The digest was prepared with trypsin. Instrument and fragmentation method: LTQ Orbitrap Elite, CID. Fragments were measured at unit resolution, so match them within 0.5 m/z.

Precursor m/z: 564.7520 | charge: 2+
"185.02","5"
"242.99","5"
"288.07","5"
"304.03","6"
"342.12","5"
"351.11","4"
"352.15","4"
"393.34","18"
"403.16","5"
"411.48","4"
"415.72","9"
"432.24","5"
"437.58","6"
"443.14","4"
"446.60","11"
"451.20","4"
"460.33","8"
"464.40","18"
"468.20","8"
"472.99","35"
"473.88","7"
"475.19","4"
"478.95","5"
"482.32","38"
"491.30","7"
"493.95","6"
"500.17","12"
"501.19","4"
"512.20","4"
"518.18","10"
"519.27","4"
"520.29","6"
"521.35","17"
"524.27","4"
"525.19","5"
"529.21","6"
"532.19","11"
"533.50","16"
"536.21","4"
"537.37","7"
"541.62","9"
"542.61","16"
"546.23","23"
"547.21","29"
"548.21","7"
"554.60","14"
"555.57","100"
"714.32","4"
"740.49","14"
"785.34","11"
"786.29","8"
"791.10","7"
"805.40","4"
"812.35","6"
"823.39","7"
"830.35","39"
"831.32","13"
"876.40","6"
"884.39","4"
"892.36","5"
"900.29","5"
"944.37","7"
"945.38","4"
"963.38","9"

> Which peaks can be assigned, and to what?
{"185.02": "b2", "415.72": "y7++", "472.99": "y8++", "475.19": "y4", "482.32": "b9++", "521.35": "y9++", "525.19": "b5", "555.57": "prec-H2O++", "812.35": "y7-H2O", "830.35": "y7", "831.32": "y7 iso1", "892.36": "b8", "944.37": "y8", "963.38": "b9"}

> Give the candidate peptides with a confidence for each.
SPNPEEHTAF
How sure: 0.99
Other contenders: nothing close

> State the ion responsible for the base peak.
What appears at m/z 555.57 is prec-H2O++, namely the whole peptide after loss of water.

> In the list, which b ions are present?
b2, b5, b8 and b9.

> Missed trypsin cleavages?
Zero missed sites.